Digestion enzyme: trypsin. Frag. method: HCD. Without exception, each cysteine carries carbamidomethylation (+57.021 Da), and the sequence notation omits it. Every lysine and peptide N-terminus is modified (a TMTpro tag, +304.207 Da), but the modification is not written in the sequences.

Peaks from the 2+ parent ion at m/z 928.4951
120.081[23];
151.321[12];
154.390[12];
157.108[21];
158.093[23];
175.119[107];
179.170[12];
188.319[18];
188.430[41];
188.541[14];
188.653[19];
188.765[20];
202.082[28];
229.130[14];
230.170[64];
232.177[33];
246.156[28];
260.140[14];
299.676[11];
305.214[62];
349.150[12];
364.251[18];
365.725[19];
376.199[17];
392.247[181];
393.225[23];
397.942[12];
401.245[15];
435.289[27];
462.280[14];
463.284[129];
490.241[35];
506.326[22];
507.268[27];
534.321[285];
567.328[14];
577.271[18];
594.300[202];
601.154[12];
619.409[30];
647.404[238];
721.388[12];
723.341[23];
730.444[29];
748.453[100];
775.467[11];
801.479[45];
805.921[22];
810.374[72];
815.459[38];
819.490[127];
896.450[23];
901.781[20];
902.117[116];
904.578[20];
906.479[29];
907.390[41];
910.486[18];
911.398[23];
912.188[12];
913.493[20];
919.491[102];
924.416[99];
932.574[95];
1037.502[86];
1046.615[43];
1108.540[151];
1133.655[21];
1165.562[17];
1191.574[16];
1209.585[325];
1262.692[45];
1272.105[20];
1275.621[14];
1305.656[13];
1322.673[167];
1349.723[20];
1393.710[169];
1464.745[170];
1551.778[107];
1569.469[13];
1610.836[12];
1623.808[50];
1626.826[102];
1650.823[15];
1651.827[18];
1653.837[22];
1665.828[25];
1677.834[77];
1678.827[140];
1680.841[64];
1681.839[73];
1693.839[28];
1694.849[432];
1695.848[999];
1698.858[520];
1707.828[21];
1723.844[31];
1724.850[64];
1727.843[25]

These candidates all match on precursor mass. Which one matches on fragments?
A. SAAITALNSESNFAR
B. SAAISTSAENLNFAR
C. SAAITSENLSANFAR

A fits best.

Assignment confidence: confident, 99%
Interpreted peaks: 175.119 (y1 +R) | 246.156 (y2 +A) | 393.225 (y3 +F) | 507.268 (y4 +N) | 594.300 (y5 +S) | 723.341 (y6 +E) | 810.374 (y7 +S) | 924.416 (y8 +N) | 1037.502 (y9 +L) | 1108.540 (y10 +A) | 1209.585 (y11 +T) | 1322.673 (y12 +I) | 1393.710 (y13 +A) | 1464.745 (y14 +A) | 392.247 (b1 +S) | 463.284 (b2 +A) | 534.321 (b3 +A) | 647.404 (b4 +I) | 748.453 (b5 +T) | 819.490 (b6 +A) | 932.574 (b7 +L) | 1046.615 (b8 +N) | 1133.655 (b9 +S) | 1262.692 (b10 +E) | 1349.723 (b11 +S) | 1610.836 (b13 +NF) | 157.108 (y1-H2O) | 158.093 (y1-NH3) | 229.130 (y2-NH3) | 376.199 (y3-NH3) | 490.241 (y4-NH3) | 577.271 (y5-NH3) | 907.390 (y8-NH3) | 1191.574 (y11-H2O) | 730.444 (b5-H2O) | 801.479 (b6-H2O) | 364.251 (a1) | 435.289 (a2) | 506.326 (a3) | 619.409 (a4) | 904.578 (a7) | 919.491 (precursor-H2O++) | 202.082 (int(NS)) | 349.150 (int(SNF)) | 120.081 (imm(F)) | 305.214 (tag ion)